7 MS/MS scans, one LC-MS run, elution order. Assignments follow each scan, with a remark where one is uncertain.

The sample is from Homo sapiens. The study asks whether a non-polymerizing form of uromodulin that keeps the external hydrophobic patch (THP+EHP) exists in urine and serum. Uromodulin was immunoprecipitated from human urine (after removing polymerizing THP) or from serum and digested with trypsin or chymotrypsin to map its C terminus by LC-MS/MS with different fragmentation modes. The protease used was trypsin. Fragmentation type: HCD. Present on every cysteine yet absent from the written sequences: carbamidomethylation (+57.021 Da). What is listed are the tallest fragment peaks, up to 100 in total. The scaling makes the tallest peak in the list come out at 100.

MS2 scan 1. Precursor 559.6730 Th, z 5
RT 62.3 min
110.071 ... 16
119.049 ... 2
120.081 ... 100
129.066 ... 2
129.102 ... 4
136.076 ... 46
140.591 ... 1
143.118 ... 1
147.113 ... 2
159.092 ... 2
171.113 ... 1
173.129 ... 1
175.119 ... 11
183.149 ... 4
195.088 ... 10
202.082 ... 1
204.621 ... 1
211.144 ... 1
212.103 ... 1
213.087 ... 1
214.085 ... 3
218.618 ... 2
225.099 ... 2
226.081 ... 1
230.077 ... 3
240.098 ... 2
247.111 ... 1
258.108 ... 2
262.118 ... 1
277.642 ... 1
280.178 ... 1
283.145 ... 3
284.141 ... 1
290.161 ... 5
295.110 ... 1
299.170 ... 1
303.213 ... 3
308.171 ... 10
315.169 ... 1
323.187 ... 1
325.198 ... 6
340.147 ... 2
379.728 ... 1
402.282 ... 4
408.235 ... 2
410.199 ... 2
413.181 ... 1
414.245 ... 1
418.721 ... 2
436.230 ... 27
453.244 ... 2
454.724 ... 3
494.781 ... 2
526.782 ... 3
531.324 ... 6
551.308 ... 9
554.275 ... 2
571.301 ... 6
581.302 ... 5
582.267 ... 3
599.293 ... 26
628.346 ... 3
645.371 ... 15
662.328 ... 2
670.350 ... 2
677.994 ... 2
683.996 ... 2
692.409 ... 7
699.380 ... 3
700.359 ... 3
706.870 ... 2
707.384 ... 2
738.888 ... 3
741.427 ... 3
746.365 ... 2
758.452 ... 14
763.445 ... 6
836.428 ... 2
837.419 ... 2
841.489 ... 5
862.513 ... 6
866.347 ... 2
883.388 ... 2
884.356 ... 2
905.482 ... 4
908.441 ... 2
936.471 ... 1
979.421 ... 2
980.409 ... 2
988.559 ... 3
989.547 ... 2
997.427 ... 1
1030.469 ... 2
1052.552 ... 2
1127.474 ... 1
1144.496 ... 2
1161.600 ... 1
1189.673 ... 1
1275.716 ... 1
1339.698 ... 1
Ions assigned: 175.119 -> y1, 303.213 -> y2, 402.282 -> y3, 531.324 -> y4, 645.371 -> y5, 323.187 -> y5^2, 758.452 -> y6, 379.728 -> y6^2, 905.482 -> y7, 453.244 -> y7^2, 1052.552 -> y8, 526.782 -> y8^2, 1339.698 -> y11, 670.350 -> y11^2, 738.888 -> y12^2, 195.088 -> b2, 308.171 -> b3, 436.230 -> b4, 218.618 -> b4^2, 599.293 -> b5, 746.365 -> b6, 628.346 -> y5-17, 741.427 -> y6-17, 841.489 -> y7-64, 988.559 -> y8-64, 494.781 -> y8-64^2, 290.161 -> b3-18, 582.267 -> b5-17, 280.178 -> a3, 408.235 -> a4, 571.301 -> a5, 143.118 -> internal-GI-28, 171.113 -> internal-GI, 202.082 -> internal-NN[Deamidated]-28, 225.099 -> internal-HS, 230.077 -> internal-NN[Deamidated], 262.118 -> internal-FN, 295.110 -> internal-FM[Oxidation], 299.170 -> internal-GIQ, 110.071 -> immonium H, 120.081 -> immonium F, 136.076 -> immonium Y
Top hit: HGIQYFNN[Deamidated]NTQHSSLFM[Oxidation]LNEVKR 0.30; else HGIQYFNNN[Deamidated]TQHSSLFM[Oxidation]LNEVKR 0.30; else HGIQYFN[Deamidated]NNTQHSSLFM[Oxidation]LNEVKR 0.25; else HGIQYFNNNTQ[Deamidated]HSSLFM[Oxidation]LNEVKR 0.05

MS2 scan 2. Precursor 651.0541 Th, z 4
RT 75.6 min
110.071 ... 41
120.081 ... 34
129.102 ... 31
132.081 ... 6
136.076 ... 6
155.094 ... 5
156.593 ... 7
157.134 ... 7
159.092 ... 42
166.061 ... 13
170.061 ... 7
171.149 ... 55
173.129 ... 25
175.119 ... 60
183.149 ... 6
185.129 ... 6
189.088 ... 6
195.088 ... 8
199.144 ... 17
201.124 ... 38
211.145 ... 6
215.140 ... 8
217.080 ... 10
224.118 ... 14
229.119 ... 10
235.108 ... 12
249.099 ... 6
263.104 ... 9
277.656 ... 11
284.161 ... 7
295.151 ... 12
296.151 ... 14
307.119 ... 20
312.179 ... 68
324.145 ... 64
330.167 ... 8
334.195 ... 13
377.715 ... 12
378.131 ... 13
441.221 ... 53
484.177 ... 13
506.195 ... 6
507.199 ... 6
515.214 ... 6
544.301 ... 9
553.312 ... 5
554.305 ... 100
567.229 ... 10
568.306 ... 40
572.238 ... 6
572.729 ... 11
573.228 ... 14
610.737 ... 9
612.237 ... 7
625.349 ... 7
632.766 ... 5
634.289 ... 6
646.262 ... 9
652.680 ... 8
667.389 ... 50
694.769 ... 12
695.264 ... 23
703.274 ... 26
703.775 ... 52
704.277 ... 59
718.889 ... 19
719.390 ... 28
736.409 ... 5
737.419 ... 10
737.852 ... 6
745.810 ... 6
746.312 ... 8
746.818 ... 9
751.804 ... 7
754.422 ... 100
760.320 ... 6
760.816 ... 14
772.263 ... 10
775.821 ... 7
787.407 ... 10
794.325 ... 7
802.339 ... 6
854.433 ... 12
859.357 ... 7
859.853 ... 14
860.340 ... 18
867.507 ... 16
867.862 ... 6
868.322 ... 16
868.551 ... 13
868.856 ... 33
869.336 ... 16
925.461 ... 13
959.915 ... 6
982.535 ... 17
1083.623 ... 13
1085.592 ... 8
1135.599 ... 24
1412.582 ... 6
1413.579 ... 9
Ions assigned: 175.119 -> y1, 312.179 -> y2, 156.593 -> y2^2, 441.221 -> y3, 554.305 -> y4, 277.656 -> y4^2, 667.389 -> y5, 334.195 -> y5^2, 754.422 -> y6, 377.715 -> y6^2, 867.507 -> y7, 982.535 -> y8, 787.407 -> y13^2, 324.145 -> b2, 484.177 -> b3, 612.237 -> b4, 772.263 -> b5, 703.274 -> b10^2, 867.862 -> b13^2, 295.151 -> y2-17, 736.409 -> y6-18, 506.195 -> b7-17^2, 694.769 -> b10-17^2, 296.151 -> a2, 173.129 -> internal-IS-28, 189.088 -> internal-TD-28, 201.124 -> internal-IS, 215.140 -> internal-IT, 217.080 -> internal-TD, 229.119 -> internal-N[Deamidated]I, 235.108 -> internal-DF-28, 263.104 -> internal-DF, 330.167 -> internal-N[Deamidated]IT, 378.131 -> internal-DFN[Deamidated], 110.071 -> immonium H, 120.081 -> immonium F, 159.092 -> immonium W
Top hit: WHCQCKQDFN[Deamidated]ITDISLLEHR 0.85; else WHCQCKQ[Deamidated]DFNITDISLLEHR 0.15
Positional isomers that this scan does not fully resolve.
Modifications: deamidation on N10; Theoretical neutral mass: 2600.1900 Da; Order not shown by the fragments: W1-H2, K6-Q7, D8-N10, I11-T12

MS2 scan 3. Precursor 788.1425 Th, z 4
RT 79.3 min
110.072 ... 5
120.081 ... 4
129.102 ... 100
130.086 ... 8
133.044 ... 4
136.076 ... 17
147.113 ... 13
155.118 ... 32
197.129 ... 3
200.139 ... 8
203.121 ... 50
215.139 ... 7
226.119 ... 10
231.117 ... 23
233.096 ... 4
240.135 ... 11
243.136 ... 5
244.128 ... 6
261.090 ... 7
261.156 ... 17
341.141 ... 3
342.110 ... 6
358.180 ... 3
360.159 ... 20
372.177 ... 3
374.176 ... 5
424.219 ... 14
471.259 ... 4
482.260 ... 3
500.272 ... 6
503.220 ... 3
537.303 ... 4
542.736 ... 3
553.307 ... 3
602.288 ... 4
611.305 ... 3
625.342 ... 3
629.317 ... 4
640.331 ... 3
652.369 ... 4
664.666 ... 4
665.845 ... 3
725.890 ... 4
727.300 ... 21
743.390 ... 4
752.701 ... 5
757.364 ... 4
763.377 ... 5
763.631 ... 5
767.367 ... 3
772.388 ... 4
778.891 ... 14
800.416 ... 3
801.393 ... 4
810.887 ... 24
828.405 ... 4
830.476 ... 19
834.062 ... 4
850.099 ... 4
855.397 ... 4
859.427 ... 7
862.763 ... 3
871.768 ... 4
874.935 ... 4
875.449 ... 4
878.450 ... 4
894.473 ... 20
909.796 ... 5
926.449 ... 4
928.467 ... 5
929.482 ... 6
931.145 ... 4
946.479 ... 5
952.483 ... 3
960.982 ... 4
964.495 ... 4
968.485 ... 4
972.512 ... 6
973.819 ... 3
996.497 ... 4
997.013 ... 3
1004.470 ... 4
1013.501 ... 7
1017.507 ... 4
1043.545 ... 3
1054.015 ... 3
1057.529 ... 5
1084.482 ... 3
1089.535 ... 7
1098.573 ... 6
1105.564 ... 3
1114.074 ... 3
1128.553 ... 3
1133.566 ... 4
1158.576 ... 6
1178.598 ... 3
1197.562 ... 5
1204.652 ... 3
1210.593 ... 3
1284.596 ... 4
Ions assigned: 147.113 -> y1, 261.156 -> y2, 424.219 -> y3, 537.303 -> y4, 894.473 -> y7, 640.331 -> y10^2, 810.887 -> y13^2, 874.935 -> y14^2, 960.982 -> y16^2, 996.497 -> y17^2, 664.666 -> y17^3, 1054.015 -> y18^2, 1089.535 -> y19^2, 1210.593 -> y21^2, 850.099 -> y22^3, 973.819 -> y25^3, 1017.507 -> y26^3, 763.377 -> y26^4, 231.117 -> b2, 360.159 -> b3, 602.288 -> b5, 859.427 -> b7, 972.512 -> b8, 1043.545 -> b9, 1158.576 -> b10, 878.450 -> b16^2, 1128.553 -> b20^2, 752.701 -> b20^3, 834.062 -> b22^3, 871.768 -> b23^3, 129.102 -> y1-18, 130.086 -> y1-17, 244.128 -> y2-17, 830.476 -> y7-64, 778.891 -> y13-64^2, 964.495 -> y17-64^2, 1057.529 -> y19-64^2, 1178.598 -> y21-64^2, 203.121 -> a2, 200.139 -> internal-AK, 215.139 -> internal-EL-28, 233.096 -> internal-ME-28, 243.136 -> internal-EL, 261.090 -> internal-ME, 358.180 -> internal-PM[Oxidation]L, 372.177 -> internal-ELE, 374.176 -> internal-MEL, 500.272 -> internal-ELEK, 503.220 -> internal-MELE, 727.300 -> internal-PEDRND, 136.076 -> immonium Y, 763.631 -> y26^4+i
Top hit: VMELEKEIAN[Deamidated]ATAKPEDRNDPM[Oxidation]LLYNK 0.90; else VMELEKEIAN[Deamidated]ATAKPEDRNDP[Oxidation]MLLYNK 0.05
Positional isomers that this scan does not fully resolve.
Modifications: deamidation on N10 and oxidation on M22; Theoretical neutral mass: 3148.5421 Da; Order not shown by the fragments: L4-E5, T12-A13, P15-E16, R18-D20, P21-M22

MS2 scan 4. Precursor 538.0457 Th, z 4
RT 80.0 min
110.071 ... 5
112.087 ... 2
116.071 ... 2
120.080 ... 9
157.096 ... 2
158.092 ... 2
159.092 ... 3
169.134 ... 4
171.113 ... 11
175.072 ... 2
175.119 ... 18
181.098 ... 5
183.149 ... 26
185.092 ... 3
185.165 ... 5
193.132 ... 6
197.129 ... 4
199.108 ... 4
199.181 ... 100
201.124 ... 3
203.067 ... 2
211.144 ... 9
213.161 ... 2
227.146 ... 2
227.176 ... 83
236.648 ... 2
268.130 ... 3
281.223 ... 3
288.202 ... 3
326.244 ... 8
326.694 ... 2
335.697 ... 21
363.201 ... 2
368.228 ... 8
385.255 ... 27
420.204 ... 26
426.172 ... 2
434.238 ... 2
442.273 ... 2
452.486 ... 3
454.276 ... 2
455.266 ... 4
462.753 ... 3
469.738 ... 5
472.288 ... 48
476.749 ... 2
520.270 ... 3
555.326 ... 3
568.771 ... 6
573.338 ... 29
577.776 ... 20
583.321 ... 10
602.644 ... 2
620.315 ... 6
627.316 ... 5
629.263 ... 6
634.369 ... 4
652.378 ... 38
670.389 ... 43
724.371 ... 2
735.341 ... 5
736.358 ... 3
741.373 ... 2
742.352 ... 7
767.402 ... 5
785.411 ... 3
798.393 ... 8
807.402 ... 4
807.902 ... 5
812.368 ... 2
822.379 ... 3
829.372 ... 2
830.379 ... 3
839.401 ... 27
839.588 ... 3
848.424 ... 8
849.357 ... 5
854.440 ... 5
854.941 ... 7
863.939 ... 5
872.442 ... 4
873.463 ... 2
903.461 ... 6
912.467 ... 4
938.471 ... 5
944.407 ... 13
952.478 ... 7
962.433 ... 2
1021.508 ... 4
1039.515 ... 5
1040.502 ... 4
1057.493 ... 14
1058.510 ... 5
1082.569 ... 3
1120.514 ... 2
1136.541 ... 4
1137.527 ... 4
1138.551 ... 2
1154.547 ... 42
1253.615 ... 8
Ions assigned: 175.119 -> y1, 288.202 -> y2, 385.255 -> y3, 193.132 -> y3^2, 472.288 -> y4, 236.648 -> y4^2, 573.338 -> y5, 670.389 -> y6, 335.697 -> y6^2, 785.411 -> y7, 872.442 -> y8, 807.402 -> y14^2, 863.939 -> y15^2, 912.467 -> y16^2, 227.176 -> b2, 326.244 -> b3, 158.092 -> y1-17, 368.228 -> y3-17, 454.276 -> y4-18, 455.266 -> y4-17, 555.326 -> y5-18, 652.378 -> y6-18, 326.694 -> y6-18^2, 767.402 -> y7-18, 854.440 -> y8-18, 741.373 -> y13-18^2, 798.393 -> y14-18^2, 854.941 -> y15-18^2, 903.461 -> y16-18^2, 199.181 -> a2, 157.096 -> internal-SP-28, 169.134 -> internal-VP-28, 171.113 -> internal-PT-28, 175.072 -> internal-SD-28, 181.098 -> internal-PT-18, 183.149 -> internal-PL-28, 185.092 -> internal-SP, 185.165 -> internal-IV-28, 197.129 -> internal-VP, 199.108 -> internal-PT, 201.124 -> internal-IS, 203.067 -> internal-SD, 211.144 -> internal-PL, 213.161 -> internal-IV, 724.371 -> internal-PLNNRE, 112.087 -> immonium R-17, 807.902 -> y14^2+i
Top hit: IIVPLNNREN[Deamidated]ISDPTSPLR 0.40; else IIVPLNN[Deamidated]RENISDPTSPLR 0.30; else IIVPLN[Deamidated]NRENISDPTSPLR 0.25
Positional isomers that this scan does not fully resolve.

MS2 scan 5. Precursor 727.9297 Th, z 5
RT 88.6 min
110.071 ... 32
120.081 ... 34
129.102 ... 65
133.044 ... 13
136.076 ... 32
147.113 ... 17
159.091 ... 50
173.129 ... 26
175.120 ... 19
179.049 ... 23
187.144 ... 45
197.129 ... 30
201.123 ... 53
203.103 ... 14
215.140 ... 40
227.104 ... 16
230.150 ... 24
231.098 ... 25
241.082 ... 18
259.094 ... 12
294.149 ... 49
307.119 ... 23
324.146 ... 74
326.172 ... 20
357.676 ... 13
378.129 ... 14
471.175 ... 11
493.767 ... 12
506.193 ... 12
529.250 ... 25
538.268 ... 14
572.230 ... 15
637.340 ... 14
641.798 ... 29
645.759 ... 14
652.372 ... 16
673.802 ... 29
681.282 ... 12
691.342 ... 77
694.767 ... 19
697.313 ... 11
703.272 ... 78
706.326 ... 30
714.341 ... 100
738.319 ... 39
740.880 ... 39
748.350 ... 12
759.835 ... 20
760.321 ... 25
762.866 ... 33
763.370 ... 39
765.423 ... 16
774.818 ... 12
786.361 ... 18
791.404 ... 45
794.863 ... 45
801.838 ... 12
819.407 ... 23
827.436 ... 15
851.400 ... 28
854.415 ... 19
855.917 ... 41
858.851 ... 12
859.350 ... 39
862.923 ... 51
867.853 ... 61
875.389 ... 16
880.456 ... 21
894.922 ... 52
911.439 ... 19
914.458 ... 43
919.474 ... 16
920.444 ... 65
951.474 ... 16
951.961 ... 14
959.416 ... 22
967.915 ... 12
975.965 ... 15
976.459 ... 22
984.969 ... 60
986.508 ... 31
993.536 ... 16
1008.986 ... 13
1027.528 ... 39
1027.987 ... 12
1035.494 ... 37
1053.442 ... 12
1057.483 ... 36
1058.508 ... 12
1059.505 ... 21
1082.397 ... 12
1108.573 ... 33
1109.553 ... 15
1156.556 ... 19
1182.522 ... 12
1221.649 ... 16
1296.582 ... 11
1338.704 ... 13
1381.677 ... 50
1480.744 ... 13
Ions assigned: 147.113 -> y1, 294.149 -> y2, 1053.442 -> y9, 673.802 -> y11^2, 738.319 -> y12^2, 794.863 -> y13^2, 851.400 -> y14^2, 894.922 -> y15^2, 951.474 -> y16^2, 1008.986 -> y17^2, 1059.505 -> y18^2, 324.146 -> b2, 572.230 -> b8^2, 645.759 -> b9^2, 703.272 -> b10^2, 867.853 -> b13^2, 967.915 -> b15^2, 129.102 -> y1-18, 230.150 -> y2-64, 506.193 -> y4-17, 641.798 -> y11-64^2, 706.326 -> y12-64^2, 762.866 -> y13-64^2, 786.361 -> y13-17^2, 819.407 -> y14-64^2, 862.923 -> y15-64^2, 378.129 -> b5-17^2, 694.767 -> b10-17^2, 801.838 -> b12-17^2, 858.851 -> b13-18^2, 859.350 -> b13-17^2, 959.416 -> b15-17^2, 110.071 -> immonium H, 120.081 -> immonium F, 133.044 -> immonium C(cam), 159.091 -> immonium W, 763.370 -> y13-64^2+i
Top hit: WHCQCKQDFN[Deamidated]ITDISLLEHRLECGANDM[Oxidation]K 0.90
Modifications: deamidation on N10 and oxidation on M28; Theoretical neutral mass: 3634.6061 Da; Order not shown by the fragments: W1-H2, C3-D8, H19-R20, L21-D27

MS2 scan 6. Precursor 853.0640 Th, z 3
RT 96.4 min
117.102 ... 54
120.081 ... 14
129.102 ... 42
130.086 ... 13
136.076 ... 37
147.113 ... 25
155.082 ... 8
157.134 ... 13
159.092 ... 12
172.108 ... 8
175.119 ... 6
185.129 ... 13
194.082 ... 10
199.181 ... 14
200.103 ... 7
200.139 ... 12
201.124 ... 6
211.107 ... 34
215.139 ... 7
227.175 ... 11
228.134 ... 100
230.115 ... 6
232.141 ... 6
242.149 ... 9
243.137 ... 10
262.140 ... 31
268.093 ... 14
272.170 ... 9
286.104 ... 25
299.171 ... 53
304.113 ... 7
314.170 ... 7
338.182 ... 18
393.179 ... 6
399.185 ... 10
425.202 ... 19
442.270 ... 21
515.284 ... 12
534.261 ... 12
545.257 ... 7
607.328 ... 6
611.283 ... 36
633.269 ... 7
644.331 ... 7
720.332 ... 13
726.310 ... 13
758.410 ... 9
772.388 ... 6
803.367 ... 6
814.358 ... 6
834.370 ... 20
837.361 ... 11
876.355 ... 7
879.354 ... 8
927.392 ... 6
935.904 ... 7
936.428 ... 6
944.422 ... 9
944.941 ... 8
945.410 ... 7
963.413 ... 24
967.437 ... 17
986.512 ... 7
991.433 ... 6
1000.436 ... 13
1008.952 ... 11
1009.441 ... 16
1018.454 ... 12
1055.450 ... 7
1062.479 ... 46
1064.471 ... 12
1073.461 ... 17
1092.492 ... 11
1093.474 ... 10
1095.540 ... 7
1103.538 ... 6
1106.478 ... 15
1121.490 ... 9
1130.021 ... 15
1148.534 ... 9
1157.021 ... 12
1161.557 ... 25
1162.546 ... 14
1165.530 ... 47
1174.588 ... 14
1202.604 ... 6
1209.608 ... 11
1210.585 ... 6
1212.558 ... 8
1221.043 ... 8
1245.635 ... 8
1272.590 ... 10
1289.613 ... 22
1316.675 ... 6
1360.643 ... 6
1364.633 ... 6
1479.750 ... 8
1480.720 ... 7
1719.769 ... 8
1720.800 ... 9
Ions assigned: -
Top hit: unknown

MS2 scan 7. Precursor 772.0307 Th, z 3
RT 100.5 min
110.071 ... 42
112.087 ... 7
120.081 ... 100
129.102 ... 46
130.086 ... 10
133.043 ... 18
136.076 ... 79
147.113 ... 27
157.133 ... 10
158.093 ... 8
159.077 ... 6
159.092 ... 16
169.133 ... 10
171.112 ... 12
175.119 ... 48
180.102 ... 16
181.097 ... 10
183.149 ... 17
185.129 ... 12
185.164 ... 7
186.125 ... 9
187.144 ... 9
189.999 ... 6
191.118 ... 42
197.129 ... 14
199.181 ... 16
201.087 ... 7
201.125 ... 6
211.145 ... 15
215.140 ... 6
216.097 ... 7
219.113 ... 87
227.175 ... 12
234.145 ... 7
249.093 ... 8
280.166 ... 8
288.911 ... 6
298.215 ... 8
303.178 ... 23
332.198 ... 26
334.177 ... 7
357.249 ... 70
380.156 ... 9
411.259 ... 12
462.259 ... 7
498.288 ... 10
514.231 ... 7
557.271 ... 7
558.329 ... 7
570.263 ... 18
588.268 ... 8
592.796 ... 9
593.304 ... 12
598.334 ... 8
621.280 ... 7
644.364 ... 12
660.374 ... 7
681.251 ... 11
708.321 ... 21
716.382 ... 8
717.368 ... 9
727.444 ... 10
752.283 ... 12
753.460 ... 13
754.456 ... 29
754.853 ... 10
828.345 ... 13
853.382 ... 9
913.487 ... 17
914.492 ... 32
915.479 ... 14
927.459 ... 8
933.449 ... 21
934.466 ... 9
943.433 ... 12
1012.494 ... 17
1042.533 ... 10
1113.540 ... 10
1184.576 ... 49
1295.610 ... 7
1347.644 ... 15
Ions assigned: 147.113 -> y1, 357.249 -> y3, 644.364 -> y6, 1012.494 -> y10, 1113.540 -> y11, 557.271 -> y11^2, 1184.576 -> y12, 592.796 -> y12^2, 1347.644 -> y13, 219.113 -> b2, 332.198 -> b3, 129.102 -> y1-18, 130.086 -> y1-17, 191.118 -> a2, 157.133 -> internal-AL-28, 183.149 -> internal-PL-28, 185.129 -> internal-AL, 199.181 -> internal-LL-28, 211.145 -> internal-PL, 216.097 -> internal-TN, 227.175 -> internal-LL, 249.093 -> internal-M[Oxidation]T, 298.215 -> internal-ALL, 120.081 -> immonium F, 133.043 -> immonium C(cam), 136.076 -> immonium Y
Top hit: FALLM[Oxidation]TNCYATPSSN[Ammonia-loss]ATDPLK 0.35; else another sequence or form 0.65